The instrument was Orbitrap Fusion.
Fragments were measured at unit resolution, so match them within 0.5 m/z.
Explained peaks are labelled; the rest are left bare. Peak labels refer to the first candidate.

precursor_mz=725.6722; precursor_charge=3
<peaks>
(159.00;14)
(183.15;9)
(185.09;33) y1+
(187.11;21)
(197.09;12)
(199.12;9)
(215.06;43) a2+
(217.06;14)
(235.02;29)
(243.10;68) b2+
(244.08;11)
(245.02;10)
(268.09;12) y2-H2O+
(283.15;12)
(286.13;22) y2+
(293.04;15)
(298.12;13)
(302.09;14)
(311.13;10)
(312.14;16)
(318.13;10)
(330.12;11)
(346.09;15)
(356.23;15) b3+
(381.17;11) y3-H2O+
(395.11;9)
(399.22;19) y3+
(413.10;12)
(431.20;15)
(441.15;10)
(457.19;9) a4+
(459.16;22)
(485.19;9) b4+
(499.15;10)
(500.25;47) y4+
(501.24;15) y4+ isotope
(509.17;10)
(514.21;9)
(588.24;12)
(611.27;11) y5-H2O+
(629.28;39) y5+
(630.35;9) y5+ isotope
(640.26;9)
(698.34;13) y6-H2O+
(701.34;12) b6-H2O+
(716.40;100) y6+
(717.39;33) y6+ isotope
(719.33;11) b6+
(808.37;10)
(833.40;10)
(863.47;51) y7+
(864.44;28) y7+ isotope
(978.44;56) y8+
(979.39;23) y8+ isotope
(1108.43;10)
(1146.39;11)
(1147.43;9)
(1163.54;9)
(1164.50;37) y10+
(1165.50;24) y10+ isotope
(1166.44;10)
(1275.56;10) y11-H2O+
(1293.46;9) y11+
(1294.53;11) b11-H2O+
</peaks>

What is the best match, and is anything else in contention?
IEIESFYEGEDFSETLTR[Label:13C(6)15N(4)], probability 99%

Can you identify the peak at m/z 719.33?
m/z 719.33 is assigned as b6+, that is, the first 6 residues (IEIESF), charge 1+.

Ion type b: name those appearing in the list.
b2, b3, b4 and b6.

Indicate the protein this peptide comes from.
Endoplasmic reticulum chaperone BiP (HSPA5, P11021), residues 307 to 324.

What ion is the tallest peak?
m/z 716.40 corresponds to y6+, i.e. the last 6 residues (SETLTR), charge 1+.